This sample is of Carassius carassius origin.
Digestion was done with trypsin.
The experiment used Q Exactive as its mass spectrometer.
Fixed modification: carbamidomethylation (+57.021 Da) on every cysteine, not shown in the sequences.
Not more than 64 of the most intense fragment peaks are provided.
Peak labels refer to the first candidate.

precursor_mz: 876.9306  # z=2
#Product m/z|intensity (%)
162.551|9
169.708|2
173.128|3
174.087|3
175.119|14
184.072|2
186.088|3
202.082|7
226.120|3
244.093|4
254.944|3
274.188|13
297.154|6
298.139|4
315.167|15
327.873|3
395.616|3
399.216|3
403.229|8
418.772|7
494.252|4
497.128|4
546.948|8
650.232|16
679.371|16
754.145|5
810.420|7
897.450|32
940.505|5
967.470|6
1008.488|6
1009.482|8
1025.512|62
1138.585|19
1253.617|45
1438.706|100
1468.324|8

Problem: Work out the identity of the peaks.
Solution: a2 (174.087), y1 (175.119), b2-H2O (184.072), int(GQ) (186.088), b2 (202.082), int(QD) (244.093), y2 (274.188), b3-H2O (297.154), b3-NH3 (298.139), b3 (315.167), y3 (403.229), y5 (679.371), y6 (810.420), y7 (897.450), y8-NH3 (1008.488), y8 (1025.512), y9 (1138.585), y10 (1253.617), y12 (1438.706)

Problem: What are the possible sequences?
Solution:
1. NSIGQDIQSMYLEVR, secure

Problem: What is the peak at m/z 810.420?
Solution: That peak, m/z 810.420, is y6: the last 6 residues (MYLEVR), charge 1+.